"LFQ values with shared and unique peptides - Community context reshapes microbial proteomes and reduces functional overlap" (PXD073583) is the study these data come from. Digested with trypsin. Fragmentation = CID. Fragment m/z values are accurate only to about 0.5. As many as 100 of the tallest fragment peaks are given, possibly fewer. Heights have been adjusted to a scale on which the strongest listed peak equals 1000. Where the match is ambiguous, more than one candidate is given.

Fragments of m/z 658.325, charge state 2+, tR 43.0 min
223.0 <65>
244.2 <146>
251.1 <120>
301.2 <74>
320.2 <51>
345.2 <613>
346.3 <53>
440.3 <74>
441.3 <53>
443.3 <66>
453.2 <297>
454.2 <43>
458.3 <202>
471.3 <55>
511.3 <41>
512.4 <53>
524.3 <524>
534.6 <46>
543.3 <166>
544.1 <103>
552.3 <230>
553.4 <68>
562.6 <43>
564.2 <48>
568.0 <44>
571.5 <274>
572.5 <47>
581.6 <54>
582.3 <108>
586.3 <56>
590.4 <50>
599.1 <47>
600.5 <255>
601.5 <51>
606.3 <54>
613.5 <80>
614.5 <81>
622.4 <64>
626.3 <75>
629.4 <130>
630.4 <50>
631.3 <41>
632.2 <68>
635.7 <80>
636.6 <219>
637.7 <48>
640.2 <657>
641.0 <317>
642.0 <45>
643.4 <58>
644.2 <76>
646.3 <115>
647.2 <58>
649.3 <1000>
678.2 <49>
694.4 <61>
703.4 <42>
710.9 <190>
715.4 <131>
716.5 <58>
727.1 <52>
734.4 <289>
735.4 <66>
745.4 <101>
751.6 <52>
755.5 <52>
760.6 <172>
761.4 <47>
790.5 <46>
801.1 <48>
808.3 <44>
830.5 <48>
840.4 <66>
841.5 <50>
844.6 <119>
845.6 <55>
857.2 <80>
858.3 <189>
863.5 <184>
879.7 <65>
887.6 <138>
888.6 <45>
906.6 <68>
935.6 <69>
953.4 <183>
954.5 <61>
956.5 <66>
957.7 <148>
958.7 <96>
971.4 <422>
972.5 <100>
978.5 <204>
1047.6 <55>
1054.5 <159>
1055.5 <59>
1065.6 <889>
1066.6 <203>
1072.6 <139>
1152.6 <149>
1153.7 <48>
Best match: YSSDEYIITPK [0.99]
Modifications: none; Formula: C60H90N12O21; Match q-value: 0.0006; Taxon: Butyrivibrio fibrisolvens
Ions assigned:
y2 244.2
b2 251.1
b3-H2O 320.2
y3 345.2
y4-H2O 440.3
b4 453.2
b4 isotope 454.2
y4 458.3
y9-H2O(2+) 524.3
b5-H2O 564.2
y5 571.5
y5 isotope 572.5
b5 582.3
precursor-H2O(2+) 649.3
y6 734.4
y6 isotope 735.4
b6 745.4
b7-H2O 840.4
b7 858.3
y7 863.5
b8-H2O 953.4
b8-H2O isotope 954.5
b8 971.4
b8 isotope 972.5
y8 978.5
y9-H2O 1047.6
b9-H2O 1054.5
b9-H2O isotope 1055.5
y9 1065.6
y9 isotope 1066.6
b9 1072.6
y10 1152.6
y10 isotope 1153.7